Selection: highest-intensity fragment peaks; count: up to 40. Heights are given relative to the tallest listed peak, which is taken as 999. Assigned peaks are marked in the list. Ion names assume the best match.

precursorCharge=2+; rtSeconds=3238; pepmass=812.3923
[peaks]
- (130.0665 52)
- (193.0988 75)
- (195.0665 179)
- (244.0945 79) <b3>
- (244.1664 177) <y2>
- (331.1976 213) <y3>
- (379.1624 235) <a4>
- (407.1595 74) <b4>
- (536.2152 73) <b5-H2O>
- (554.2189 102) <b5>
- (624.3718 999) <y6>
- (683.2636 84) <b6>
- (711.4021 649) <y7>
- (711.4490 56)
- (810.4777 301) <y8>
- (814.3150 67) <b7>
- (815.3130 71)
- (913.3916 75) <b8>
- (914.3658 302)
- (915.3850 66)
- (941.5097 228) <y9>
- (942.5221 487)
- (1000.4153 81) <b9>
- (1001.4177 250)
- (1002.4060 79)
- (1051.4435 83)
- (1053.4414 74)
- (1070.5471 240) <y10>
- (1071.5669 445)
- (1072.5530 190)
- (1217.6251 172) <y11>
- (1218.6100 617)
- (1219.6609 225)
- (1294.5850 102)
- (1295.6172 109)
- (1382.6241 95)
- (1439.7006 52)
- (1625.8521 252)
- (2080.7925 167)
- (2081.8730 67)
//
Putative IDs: {"GEGYFEMVSPPVSPK": 0.99}
Chemical formula: C74H110N16O23S
Calculated monoisotopic mass: 1622.7650 Da
Cleavages seen: 9 of 14
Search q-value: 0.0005
Residues the ladder does not order: G1-G3, P10-V12, P14-K15

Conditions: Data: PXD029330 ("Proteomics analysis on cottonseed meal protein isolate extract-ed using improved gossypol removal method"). In terms of species, the sample is from Gossypium hirsutum. The sample: material: cottonseed meal protein isolate; treatment: gossypol removal (phosphoric acid in ethanol). The enzyme used for digestion was trypsin. MS/MS acquired on TripleTOF 6600.